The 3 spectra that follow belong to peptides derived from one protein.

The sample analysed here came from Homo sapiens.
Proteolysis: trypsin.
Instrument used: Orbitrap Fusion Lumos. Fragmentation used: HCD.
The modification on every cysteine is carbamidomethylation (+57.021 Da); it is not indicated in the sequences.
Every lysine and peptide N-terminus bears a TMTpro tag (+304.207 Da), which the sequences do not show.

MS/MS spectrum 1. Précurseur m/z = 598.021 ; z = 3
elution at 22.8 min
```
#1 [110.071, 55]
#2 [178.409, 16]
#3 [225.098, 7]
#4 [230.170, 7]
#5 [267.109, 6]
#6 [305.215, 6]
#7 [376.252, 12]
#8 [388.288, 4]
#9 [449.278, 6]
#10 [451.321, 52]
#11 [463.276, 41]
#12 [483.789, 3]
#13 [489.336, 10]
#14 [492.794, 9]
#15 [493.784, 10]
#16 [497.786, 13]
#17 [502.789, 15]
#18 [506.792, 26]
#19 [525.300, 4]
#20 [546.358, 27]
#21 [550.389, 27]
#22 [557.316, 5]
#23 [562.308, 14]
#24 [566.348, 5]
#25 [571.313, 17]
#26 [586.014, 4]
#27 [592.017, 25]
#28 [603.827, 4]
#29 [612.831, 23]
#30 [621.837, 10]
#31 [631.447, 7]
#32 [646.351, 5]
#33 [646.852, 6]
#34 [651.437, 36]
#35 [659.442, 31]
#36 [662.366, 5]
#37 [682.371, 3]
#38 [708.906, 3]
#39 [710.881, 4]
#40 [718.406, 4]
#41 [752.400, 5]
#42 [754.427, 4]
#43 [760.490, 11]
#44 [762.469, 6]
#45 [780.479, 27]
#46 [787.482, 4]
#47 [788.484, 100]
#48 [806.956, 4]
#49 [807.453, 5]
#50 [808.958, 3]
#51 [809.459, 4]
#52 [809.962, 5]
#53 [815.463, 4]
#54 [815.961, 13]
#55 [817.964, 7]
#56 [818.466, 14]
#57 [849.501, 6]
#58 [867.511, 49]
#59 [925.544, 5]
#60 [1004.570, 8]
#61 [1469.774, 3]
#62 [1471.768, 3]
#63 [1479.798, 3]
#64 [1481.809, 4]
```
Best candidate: ALGLEHSETVK, probability 99%
Fragment annotation: 110.071 -> imm H | 225.098 -> int. HS | 267.109 -> int. EH | 305.215 -> tag ion | 376.252 -> b1 | 451.321 -> y1 | 463.276 -> b6(2+) | 489.336 -> b2 | 493.784 -> y6-H2O(2+) | 497.786 -> b7-H2O(2+) | 502.789 -> y6(2+) | 506.792 -> b7(2+) | 546.358 -> b3 | 550.389 -> y2 | 562.308 -> b8-H2O(2+) | 571.313 -> b8(2+) | 592.017 -> prec-H2O(3+) | 612.831 -> b9-H2O(2+) | 621.837 -> b9(2+) | 631.447 -> a4 | 651.437 -> y3 | 659.442 -> b4 | 662.366 -> b10-H2O(2+) | 708.906 -> y10(2+) | 760.490 -> a5 | 762.469 -> y4-H2O | 780.479 -> y4 | 788.484 -> b5 | 849.501 -> y5-H2O | 867.511 -> y5 | 925.544 -> b6 | 1004.570 -> y6

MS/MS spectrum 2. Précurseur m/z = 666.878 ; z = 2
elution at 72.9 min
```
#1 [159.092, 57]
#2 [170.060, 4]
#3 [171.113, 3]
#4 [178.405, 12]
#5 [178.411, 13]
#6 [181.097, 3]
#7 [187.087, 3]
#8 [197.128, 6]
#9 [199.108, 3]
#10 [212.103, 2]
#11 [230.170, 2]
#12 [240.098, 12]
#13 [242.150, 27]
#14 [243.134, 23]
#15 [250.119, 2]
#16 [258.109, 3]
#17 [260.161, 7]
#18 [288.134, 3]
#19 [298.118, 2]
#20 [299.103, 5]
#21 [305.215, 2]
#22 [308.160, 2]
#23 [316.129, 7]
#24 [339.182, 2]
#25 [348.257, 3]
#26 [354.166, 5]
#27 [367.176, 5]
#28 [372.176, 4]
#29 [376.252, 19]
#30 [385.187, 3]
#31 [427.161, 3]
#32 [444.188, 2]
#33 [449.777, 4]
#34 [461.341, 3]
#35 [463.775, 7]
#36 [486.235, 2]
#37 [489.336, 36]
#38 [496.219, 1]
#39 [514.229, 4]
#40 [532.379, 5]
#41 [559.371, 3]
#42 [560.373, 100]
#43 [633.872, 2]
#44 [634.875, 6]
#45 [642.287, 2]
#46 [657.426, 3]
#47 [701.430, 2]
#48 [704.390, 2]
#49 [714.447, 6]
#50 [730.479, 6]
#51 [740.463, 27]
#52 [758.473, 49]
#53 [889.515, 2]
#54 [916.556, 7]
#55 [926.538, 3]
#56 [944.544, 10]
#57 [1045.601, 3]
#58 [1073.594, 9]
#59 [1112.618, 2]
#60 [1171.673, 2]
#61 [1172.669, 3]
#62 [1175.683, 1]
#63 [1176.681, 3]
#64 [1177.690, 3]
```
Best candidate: ALAPTWEQL, probability 99%
Fragment annotation: 159.092 -> imm W | 171.113 -> int. PT-CO | 181.097 -> int. PT-H2O | 199.108 -> int. PT | 240.098 -> int. EQ-H2O | 242.150 -> y2-H2O | 243.134 -> y2-NH3 | 258.109 -> int. EQ | 260.161 -> y2 | 288.134 -> int. TW | 298.118 -> int. WE-H2O | 305.215 -> tag ion | 316.129 -> int. WE | 348.257 -> a1 | 367.176 -> int. PTW-H2O | 372.176 -> y3-NH3 | 376.252 -> b1 | 385.187 -> int. PTW | 444.188 -> int. WEQ | 461.341 -> a2 | 489.336 -> b2 | 514.229 -> int. PTWE | 532.379 -> a3 | 560.373 -> b3 | 642.287 -> int. PTWEQ | 657.426 -> b4 | 730.479 -> a5 | 740.463 -> b5-H2O | 758.473 -> b5 | 916.556 -> a6 | 926.538 -> b6-H2O | 944.544 -> b6 | 1045.601 -> a7 | 1073.594 -> b7

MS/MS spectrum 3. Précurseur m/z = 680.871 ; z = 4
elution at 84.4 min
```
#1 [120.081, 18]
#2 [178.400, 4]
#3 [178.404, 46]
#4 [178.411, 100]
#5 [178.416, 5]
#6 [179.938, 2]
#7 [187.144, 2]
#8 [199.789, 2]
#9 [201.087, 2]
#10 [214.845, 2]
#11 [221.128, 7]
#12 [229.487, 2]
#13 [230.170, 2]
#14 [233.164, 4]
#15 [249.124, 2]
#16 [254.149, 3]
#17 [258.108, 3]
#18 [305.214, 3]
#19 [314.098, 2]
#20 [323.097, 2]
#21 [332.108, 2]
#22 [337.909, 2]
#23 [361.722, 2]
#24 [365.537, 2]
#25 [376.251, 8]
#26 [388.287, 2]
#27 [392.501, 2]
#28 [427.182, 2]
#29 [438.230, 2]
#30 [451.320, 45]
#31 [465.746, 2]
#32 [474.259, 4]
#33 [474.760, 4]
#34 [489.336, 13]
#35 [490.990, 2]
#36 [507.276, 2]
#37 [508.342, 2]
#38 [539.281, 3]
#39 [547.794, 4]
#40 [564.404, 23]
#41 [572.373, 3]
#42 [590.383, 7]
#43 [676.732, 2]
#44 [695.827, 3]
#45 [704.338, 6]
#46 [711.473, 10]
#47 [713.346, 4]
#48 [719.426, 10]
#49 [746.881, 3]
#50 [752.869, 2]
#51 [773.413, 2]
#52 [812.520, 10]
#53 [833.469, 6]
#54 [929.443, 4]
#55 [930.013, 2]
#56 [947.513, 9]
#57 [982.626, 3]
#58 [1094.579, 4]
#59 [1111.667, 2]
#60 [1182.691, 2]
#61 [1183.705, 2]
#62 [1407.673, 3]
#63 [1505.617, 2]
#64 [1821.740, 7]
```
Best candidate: ALTENNFDDTIAEGITFIK, probability 99%
Fragment annotation: 120.081 -> imm F | 258.108 -> int. AEG | 305.214 -> tag ion | 314.098 -> int. DDT-H2O | 332.108 -> int. DDT | 376.251 -> b1 | 451.320 -> y1 | 489.336 -> b2 | 564.404 -> y2 | 572.373 -> b3-H2O | 590.383 -> b3 | 711.473 -> y3 | 719.426 -> b4 | 812.520 -> y4 | 833.469 -> b5 | 947.513 -> b6 | 982.626 -> y6 | 1094.579 -> b7 | 1111.667 -> y7 | 1407.673 -> b10-H2O

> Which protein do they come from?
Thioredoxin domain-containing protein 5 (TXNDC5, Q8NBS9).

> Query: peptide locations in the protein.
ALAPTWEQL (222-230), ALGLEHSETVK (231-241), ALTENNFDDTIAEGITFIK (326-344).

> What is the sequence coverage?
covered=39; length=432 residues; coverage=9%